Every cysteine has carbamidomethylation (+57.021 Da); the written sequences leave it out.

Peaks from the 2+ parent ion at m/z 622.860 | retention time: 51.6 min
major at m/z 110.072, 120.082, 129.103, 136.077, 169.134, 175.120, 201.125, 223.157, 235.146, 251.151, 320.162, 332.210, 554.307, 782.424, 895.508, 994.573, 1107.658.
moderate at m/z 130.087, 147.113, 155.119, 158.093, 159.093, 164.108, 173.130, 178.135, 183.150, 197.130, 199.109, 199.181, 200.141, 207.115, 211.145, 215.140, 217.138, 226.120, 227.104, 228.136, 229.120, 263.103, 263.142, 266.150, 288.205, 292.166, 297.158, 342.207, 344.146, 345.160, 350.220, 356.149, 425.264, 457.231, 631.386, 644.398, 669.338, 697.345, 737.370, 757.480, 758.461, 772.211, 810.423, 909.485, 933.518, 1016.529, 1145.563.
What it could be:
1. HLVLIDELHR (99%)
Elemental formula: C56H93N17O15
Bond coverage: 8 of 9
Protein's organism: Homo sapiens
Neutral mass: 1243.705 Da
Stretches of unproven order: L8-H9
Matched peaks:
y8 994.573
b2 251.151
a2 223.157
y1 175.120
immonium H 110.072
b3-H2O 332.210
y7 895.508
y4 554.307
ID-CO internal 201.125
y6 782.424
y9 1107.658
ID internal 229.120
b3 350.220
y1-NH3 158.093
y5 669.338
y3 425.264
LID internal 342.207

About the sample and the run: Sample species: Homo sapiens. Ions fragmented via HCD.